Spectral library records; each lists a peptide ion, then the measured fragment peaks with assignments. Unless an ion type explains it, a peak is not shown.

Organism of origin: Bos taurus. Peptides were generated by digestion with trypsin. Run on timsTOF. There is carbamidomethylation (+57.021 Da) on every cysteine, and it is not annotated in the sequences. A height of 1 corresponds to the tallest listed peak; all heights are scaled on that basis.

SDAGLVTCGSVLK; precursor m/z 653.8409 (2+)
274.099,0.20 = b3
305.090,0.23 = internal CGS
404.160,0.16 = internal CGSV
416.216,0.35 = a5
444.208,0.27 = b5
663.350,0.62 = y6
746.374,0.16 = y7-H2O
764.401,0.58 = y7
863.463,1.00 = y8
976.548,0.18 = y9
1033.567,0.17 = y10
1034.561,0.20 = y10 isotope
1104.600,0.14 = y11
P(correct): 0.90